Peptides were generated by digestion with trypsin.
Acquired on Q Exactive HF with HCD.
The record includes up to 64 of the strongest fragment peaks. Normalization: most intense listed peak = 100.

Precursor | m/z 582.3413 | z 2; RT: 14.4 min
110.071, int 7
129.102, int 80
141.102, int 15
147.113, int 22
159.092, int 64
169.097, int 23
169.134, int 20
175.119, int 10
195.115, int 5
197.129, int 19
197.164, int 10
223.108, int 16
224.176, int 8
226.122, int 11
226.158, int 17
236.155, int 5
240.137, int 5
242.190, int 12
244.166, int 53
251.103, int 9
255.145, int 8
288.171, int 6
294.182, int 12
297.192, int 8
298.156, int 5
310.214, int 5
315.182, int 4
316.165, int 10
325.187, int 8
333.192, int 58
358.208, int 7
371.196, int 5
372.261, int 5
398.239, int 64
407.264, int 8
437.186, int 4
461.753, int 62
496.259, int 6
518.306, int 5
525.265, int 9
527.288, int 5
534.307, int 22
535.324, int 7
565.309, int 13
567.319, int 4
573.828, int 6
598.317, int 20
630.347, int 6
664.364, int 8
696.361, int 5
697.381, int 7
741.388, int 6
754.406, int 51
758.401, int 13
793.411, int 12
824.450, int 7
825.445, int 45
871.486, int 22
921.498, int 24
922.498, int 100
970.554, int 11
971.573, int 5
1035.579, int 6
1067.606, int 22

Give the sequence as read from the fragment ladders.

The neutral mass of the precursor (m/z 582.3413, 2+) is 1162.668 Da.

y series, read from the C-terminus, starting from water plus a proton (19.018):
y1 147.113: +128.095 = K
y2 244.166: +97.053 = P
y4 398.239: +154.073 = a gap that may be G + P (this step gives no order)
y5 527.288: +129.049 = E
y6 598.317: +71.029 = A
y7 697.381: +99.064 = V
y8 754.406: +57.025 = G
y9 825.445: +71.039 = A
y10 922.498: +97.053 = P
y11 1035.579: +113.081 = L/I
Subtracting the last y ion from MH+: 128.10 = K

Combined: KLPAGVAE[gap 154.073]PK. These steps give only the mass of each gap. L is written for L/I.

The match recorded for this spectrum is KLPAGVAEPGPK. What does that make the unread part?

PG accounts for the 154.073 gap (calc. 154.074).
The whole peptide comes to 1162.671 Da, against 1162.668 measured.

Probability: 0.99
Peaks accounted for:
y1-H2O	129.102
internal PA-CO	141.102
y1	147.113
internal PA	169.097
b2-H2O	224.176
b2	242.190
y2	244.166
internal PAGV	325.187
y4	398.239
y10(2+)	461.753
internal PAGVAE	525.265
y5	527.288
prec-NH3(2+)	573.828
y6	598.317
y7	697.381
y8	754.406
y9	825.445
y10	922.498
y11	1035.579